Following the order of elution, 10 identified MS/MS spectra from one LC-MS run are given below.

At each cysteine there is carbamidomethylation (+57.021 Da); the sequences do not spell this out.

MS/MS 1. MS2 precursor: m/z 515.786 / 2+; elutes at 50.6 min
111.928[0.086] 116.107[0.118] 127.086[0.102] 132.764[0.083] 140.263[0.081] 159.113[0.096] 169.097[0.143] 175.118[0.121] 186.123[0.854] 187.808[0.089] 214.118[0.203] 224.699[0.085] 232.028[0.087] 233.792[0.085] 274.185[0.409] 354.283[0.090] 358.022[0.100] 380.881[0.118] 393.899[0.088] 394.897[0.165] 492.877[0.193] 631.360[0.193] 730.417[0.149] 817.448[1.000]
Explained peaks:
* 175.12 = y1 +R
* 274.19 = y2 +V
* 730.42 = y5 +VK(+114.04)D
* 817.45 = y6 +S
* 214.12 = b2 +NV
* 186.12 = a2
Proposed peptide: NVSVK(+114.04)DVR 99%
Chemical formula: C42H75N15O15
Theoretical neutral mass: 1029.5567 Da

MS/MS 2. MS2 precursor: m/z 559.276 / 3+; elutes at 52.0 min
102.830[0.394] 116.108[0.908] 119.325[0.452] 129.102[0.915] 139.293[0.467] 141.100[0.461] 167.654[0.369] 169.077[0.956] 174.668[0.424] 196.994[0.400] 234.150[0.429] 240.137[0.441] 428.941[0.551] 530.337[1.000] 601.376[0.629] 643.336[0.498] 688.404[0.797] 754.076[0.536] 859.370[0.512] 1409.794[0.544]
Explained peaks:
* 530.34 = y3 +LK(+114.04)R
* 601.38 = y4 +A
* 688.40 = y5 +S
* 859.37 = b7
Proposed peptide: KVEEEEDESALK(+114.04)R 90%
Chemical formula: C68H114N20O29
Theoretical neutral mass: 1674.8061 Da
From protein: DNA replication licensing factor MCM6 (MCM6, Q14566)

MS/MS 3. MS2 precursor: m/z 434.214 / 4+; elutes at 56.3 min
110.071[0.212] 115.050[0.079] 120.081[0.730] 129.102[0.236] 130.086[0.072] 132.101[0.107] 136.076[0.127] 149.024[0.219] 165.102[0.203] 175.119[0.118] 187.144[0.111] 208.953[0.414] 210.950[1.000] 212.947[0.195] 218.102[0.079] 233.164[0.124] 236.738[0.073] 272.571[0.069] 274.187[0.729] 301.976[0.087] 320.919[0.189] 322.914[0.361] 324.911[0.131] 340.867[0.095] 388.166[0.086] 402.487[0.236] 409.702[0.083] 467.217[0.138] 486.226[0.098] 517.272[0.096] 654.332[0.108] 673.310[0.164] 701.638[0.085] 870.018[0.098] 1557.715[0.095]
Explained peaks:
* 175.12 = y1 +R
* 274.19 = y2 +V
* 517.27 = y4 +QD
* 654.33 = y5 +H
* 673.31 = b10++
* 233.16 = a2
* 110.07 = immonium H
* 120.08 = immonium F
* 136.08 = immonium Y
Proposed peptide: IFQGNK(+114.04)DYHQDVR 90%
Chemical formula: C75H112N24O24
Theoretical neutral mass: 1732.8281 Da
From protein: Discoidin, CUB and LCCL domain-containing protein 2 (DCBLD2, Q96PD2)

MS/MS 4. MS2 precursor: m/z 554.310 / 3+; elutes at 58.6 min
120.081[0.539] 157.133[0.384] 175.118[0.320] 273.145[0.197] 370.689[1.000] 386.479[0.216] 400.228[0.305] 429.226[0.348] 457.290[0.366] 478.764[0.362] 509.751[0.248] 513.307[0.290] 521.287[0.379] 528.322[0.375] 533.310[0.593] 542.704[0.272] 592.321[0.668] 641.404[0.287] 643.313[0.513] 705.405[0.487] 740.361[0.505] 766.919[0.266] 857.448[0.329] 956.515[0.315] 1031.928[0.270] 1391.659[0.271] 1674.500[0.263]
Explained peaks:
* 521.29 = y4
* 592.32 = y5 +A
* 705.41 = y6 +L
* 766.92 = y13++
* 857.45 = b7
* 429.23 = b7++
* 956.52 = b8 +V
* 478.76 = b8++
* 457.29 = y4-CH4SO
* 528.32 = y5-CH4SO
Proposed peptide: KREELSNVLAAM(+15.99)RK 90%
Chemical formula: C69H125N23O22S
Theoretical neutral mass: 1659.9090 Da
From protein: Large ribosomal subunit protein eL36 (RPL36, Q9Y3U8)

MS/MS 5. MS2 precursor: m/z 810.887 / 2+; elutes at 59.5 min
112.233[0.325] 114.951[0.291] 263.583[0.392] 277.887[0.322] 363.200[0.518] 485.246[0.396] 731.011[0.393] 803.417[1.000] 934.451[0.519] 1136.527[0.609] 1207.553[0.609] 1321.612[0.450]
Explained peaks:
* 363.20 = y3 +TSR
* 803.42 = y7
* 934.45 = y8 +M
* 1136.53 = y10 +SD
* 1207.55 = y11 +A
* 1321.61 = y12 +N
* 485.25 = b4
Proposed peptide: GK(+114.04)NASDMPETITSR 90%
Chemical formula: C64H109N21O26S
Theoretical neutral mass: 1619.7573 Da
From protein: Signal peptide peptidase (HM13, Q8TCT9)

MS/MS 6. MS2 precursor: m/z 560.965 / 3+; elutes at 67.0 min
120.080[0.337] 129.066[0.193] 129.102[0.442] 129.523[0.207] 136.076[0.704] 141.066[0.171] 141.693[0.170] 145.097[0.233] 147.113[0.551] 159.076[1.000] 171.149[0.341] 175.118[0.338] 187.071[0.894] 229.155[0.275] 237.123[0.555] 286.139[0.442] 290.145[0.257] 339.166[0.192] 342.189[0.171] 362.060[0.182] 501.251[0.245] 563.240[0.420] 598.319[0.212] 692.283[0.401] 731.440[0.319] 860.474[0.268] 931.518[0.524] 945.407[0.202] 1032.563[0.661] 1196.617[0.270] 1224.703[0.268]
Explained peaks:
* 147.11 = y1 +K
* 731.44 = y6
* 860.47 = y7 +E
* 931.52 = y8 +A
* 1032.56 = y9 +T
* 598.32 = y10++ +Y
* 187.07 = b2 +DA
* 286.14 = b3 +V
* 129.10 = y1-H2O
* 229.16 = y2-NH3
* 159.08 = a2
* 136.08 = immonium Y
Proposed peptide: DAVVTYTAESK(+114.04)GVVK 99%
Chemical formula: C73H121N19O26
Theoretical neutral mass: 1679.8730 Da
From protein: Solute carrier family 12 member 2 (SLC12A2, P55011)

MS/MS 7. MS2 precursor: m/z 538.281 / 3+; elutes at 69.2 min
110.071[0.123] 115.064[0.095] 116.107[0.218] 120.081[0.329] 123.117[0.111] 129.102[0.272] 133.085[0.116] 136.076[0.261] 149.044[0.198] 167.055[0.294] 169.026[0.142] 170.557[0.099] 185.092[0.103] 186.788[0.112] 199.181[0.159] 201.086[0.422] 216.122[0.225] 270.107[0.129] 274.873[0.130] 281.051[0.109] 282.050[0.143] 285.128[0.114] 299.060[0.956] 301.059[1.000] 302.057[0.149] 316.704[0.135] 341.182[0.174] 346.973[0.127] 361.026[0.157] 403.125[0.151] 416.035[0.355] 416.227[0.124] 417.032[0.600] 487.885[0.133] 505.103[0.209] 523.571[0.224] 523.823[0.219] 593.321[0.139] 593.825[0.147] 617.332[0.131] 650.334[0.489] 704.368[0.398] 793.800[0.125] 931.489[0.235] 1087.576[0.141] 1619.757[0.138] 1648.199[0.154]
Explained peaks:
* 617.33 = y4
* 704.37 = y5 +S
* 931.49 = y7 +NI
* 1087.58 = y9 +GV
* 650.33 = y11++ +PD
* 201.09 = b2 +EA
Proposed peptide: EALPDGVNISK(+114.04)EAR 90%
Chemical formula: C67H113N21O25
Theoretical neutral mass: 1611.8216 Da
From protein: DNA polymerase epsilon subunit 3 (POLE3, Q9NRF9)

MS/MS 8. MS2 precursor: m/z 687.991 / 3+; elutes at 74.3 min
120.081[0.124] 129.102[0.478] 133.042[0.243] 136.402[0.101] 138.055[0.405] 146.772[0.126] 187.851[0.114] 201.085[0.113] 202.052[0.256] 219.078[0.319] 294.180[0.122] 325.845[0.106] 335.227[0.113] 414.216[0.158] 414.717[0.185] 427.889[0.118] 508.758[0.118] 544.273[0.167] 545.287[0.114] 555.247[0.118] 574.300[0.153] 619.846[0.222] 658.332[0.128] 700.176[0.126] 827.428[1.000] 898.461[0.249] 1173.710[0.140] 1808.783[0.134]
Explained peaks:
* 294.18 = y2 +FK
* 544.27 = y4 +SY
* 827.43 = y7 +PSV
* 414.22 = y7++
* 898.46 = y8 +A
* 219.08 = b2 +AM(+15.99)
* 574.30 = b4 +LK(+114.04)
* 129.10 = y1-H2O
* 120.08 = immonium F
* 133.04 = immonium C(cam)
Proposed peptide: AM(+15.99)LK(+114.04)AEETCAPSVSYFK 90%
Chemical formula: C89H140N22O30S2
Theoretical neutral mass: 2060.9547 Da
From protein: G1/S-specific cyclin-D1 (CCND1, P24385)

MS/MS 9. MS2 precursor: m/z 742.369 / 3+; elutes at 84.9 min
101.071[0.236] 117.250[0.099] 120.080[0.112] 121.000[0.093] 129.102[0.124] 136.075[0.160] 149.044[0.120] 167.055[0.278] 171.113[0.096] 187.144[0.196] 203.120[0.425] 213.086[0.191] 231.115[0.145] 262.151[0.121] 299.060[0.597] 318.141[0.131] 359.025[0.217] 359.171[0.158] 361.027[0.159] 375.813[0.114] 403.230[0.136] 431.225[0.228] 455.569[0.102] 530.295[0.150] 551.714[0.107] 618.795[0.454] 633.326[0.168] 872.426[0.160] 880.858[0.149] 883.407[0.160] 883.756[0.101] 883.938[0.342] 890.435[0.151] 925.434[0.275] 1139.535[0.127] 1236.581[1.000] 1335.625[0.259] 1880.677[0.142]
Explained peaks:
* 262.15 = y2 +SR
* 633.33 = y4 +K(+114.04)E
* 925.43 = y6 +YE
* 1139.54 = y8 +DV
* 1236.58 = y9 +P
* 618.80 = y9++
* 231.12 = b2 +MV
* 359.17 = b3 +Q
* 890.44 = b8
* 872.43 = b8-H2O
* 203.12 = a2
* 171.11 = GI internal
* 213.09 = PD internal
* 318.14 = PYG internal
* 431.23 = PYGI internal
* 530.30 = PYGIV internal
* 101.07 = immonium Q
* 136.08 = immonium Y
Proposed peptide: MVQTPYGIVPDVYEK(+114.04)ESR 90%
Chemical formula: C98H153N25O32S
Theoretical neutral mass: 2224.0834 Da
From protein: Dual specificity protein phosphatase 14 (DUSP14, O95147)

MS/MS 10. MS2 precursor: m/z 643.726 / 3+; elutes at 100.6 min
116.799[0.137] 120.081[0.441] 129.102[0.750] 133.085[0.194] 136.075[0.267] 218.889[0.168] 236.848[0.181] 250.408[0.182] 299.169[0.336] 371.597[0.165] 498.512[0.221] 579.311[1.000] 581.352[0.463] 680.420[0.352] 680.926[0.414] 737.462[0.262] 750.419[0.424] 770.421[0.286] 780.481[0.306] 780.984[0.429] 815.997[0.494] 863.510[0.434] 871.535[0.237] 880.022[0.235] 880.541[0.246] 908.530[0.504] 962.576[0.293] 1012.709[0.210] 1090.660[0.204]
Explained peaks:
* 750.42 = y7
* 863.51 = y8 +I
* 962.58 = y9 +V
* 1090.66 = y10 +K
* 680.42 = y13++ +GVI
* 780.48 = y15++ +SL
* 816.00 = y16++ +A
* 880.02 = y17++ +Q
* 908.53 = y18++ +G
* 299.17 = b3 +LGQ
* 120.08 = immonium F
* 680.93 = y13++ M+1
* 780.98 = y15++ M+1
Proposed peptide: LGQASLGVIKVISGFVKGR 99%
Chemical formula: C88H153N25O23
Theoretical neutral mass: 1928.1571 Da
From protein: Nucleolar complex protein 3 homolog (NOC3L, Q8WTT2)

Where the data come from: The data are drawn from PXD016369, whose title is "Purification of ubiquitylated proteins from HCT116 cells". Biological source: Homo sapiens. Urea lysis with bortezomib; ubiquitylated proteins captured with biotinylated TR-TUBE and streptavidin beads, trypsin digestion, K-ε-GG antibody enrichment of di-Gly peptides, SDB/GC desalting; label-free LC-MS/MS on Q Exactive. Sample conditions: strain: HCT116; material: cells; health: colon carcinoma; treatment: untreated; dose: 0 M; time: 0 min; extract: di-Gly peptide enrichment of TUBE-captured ubiquitylated proteins. Proteolytic enzyme: trypsin. Measured on Q Exactive.